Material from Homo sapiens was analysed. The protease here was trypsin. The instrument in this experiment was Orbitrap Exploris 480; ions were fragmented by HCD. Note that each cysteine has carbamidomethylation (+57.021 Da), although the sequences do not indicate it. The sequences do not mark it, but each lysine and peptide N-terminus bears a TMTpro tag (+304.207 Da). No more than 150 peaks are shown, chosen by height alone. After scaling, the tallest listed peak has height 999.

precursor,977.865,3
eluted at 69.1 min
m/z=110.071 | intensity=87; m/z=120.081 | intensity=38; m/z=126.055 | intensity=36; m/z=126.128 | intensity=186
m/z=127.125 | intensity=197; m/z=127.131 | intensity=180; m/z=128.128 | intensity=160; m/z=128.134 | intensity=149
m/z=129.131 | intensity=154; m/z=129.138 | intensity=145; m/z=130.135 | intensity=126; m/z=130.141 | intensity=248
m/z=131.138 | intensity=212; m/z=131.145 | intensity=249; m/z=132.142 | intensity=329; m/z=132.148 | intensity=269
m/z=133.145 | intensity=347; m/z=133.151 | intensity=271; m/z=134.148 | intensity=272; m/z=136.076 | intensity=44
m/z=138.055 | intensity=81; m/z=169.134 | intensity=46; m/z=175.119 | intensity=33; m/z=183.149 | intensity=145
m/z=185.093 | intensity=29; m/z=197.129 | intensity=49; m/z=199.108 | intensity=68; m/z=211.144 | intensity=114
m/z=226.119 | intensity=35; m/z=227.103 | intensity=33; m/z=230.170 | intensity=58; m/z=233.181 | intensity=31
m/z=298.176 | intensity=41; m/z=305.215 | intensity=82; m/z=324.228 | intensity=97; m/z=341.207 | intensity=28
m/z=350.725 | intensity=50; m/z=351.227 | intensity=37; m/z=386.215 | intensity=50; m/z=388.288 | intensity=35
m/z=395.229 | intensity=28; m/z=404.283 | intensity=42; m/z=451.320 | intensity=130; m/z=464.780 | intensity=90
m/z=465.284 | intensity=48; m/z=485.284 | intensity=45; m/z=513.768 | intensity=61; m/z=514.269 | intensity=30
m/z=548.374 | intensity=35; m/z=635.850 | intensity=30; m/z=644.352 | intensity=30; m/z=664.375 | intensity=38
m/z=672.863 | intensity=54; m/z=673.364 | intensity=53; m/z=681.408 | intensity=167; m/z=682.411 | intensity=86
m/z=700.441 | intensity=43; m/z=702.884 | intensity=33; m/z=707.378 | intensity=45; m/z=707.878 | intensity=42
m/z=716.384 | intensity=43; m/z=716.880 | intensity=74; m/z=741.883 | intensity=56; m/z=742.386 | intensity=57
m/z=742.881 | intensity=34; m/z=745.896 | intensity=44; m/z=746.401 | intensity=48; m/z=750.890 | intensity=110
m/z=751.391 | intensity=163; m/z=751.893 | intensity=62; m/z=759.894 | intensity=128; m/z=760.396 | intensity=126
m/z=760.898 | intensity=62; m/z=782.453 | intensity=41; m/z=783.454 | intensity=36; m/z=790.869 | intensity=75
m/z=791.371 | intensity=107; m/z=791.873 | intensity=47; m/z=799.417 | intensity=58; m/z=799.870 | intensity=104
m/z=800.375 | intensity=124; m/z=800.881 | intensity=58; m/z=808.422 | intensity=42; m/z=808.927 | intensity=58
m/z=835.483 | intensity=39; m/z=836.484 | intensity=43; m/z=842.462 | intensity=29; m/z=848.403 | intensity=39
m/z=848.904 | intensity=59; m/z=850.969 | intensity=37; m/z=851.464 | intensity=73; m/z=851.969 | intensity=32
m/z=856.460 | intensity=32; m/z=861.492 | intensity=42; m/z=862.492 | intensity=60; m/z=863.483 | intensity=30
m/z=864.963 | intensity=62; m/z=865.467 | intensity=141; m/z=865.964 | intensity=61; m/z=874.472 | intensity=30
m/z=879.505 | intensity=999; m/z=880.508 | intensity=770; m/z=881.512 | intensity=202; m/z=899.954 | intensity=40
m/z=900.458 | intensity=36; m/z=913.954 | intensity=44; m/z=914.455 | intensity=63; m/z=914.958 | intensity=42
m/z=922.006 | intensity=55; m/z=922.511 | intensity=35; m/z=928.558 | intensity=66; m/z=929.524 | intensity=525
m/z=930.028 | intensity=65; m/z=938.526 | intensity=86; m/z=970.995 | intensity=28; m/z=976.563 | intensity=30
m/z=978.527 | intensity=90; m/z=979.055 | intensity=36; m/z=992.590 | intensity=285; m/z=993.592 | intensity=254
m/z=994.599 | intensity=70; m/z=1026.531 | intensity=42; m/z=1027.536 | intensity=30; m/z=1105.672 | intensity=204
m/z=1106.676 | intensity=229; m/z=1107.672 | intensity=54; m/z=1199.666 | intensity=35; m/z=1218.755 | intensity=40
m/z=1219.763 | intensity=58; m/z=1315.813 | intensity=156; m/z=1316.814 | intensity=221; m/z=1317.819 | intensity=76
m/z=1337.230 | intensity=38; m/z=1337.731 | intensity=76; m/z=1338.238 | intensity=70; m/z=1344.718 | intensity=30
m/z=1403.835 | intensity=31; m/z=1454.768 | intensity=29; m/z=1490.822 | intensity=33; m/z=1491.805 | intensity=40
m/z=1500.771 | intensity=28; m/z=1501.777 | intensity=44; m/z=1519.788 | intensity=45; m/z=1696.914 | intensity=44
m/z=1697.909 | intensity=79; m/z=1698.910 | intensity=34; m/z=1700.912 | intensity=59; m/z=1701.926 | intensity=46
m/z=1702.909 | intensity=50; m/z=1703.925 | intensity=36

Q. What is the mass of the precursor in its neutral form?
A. It is 2930.573 Da, since (m/z − 1.00728) × 3 gives that value.

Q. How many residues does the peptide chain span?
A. Residue count: 27.

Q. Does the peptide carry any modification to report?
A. Yes, report phosphorylation on S4.

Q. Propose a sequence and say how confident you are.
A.
#1 VRAS(+79.97)LDSAGGSGSSPILLPTPVVGGPR, 90%

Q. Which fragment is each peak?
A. y(1) +R = 175.119, y(4) +GGP = 386.215, y(5) +V = 485.284, y(7) +PV = 681.408, y(7) 2+ = 341.207, y(8) +T = 782.453, y(9) +P = 879.505, y(10) +L = 992.590, y(11) +L = 1105.672, y(12) +I = 1218.755, y(13) +P = 1315.813, b(1) +V = 404.283, b(6) = 1026.531, b(6) 2+ = 513.768, b(16) 2+ = 913.954, y(7)-NH3 = 664.375, y(9)-H2O = 861.492, b(4)-H3PO4 = 700.441, b(4)-H3PO4 2+ = 350.725, b(6)-H3PO4 = 928.558, b(6)-H3PO4 2+ = 464.780, b(11)-H3PO4 2+ = 644.352, b(12)-H3PO4 = 1344.718, b(12)-H3PO4 2+ = 672.863, b(13)-H3PO4 2+ = 716.384, b(14)-H3PO4 2+ = 759.894, b(14)-H2O 2+ = 799.870, b(14)-NH3 2+ = 800.375, b(15)-H3PO4 2+ = 808.422, b(15)-H2O 2+ = 848.403, b(15)-NH3 2+ = 848.904, b(16)-H3PO4 2+ = 864.963, internal PV-CO = 169.134, internal PI-CO = 183.149, internal SP = 185.093, internal PV = 197.129, internal PT = 199.108, internal PI = 211.144, internal SPI = 298.176, internal PIL = 324.228, internal PTPV = 395.229, cleaved tag = 305.215, tag reporter = 126.128, tag reporter = 127.125, tag reporter = 127.131, tag reporter = 128.128, tag reporter = 128.134, tag reporter = 129.131, tag reporter = 129.138, tag reporter = 130.135, tag reporter = 130.141, tag reporter = 131.138, tag reporter = 131.145, tag reporter = 132.142, tag reporter = 132.148, tag reporter = 133.145, tag reporter = 133.151, tag reporter = 134.148, b(4)-H3PO4 2+ isotope = 351.227, b(6)-H3PO4 2+ isotope = 465.284, b(6) 2+ isotope = 514.269, b(12)-H3PO4 2+ isotope = 673.364, y(7) isotope = 682.411, b(13)-H3PO4 2+ isotope = 716.880, b(14)-H3PO4 2+ isotope = 760.396, b(14)-H3PO4 2+ 2nd isotope = 760.898, y(8) isotope = 783.454, b(14)-NH3 2+ isotope = 800.881, b(15)-H3PO4 2+ isotope = 808.927, y(9) isotope = 880.508, y(9) 2nd isotope = 881.512, b(16) 2+ isotope = 914.455, b(16) 2+ 2nd isotope = 914.958, y(10) isotope = 993.592, y(10) 2nd isotope = 994.599, b(6) isotope = 1027.536, y(11) isotope = 1106.676, y(11) 2nd isotope = 1107.672, y(12) isotope = 1219.763, y(13) isotope = 1316.814, y(13) 2nd isotope = 1317.819

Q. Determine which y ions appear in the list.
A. y1, y4, y5, y7, y8, y9, y10, y11, y12 and y13.

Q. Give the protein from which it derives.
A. Rhotekin (RTKN, Q9BST9), residues 229 to 255.

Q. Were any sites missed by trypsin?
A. 1, after R2.

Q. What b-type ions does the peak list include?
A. b1, b6 and b16.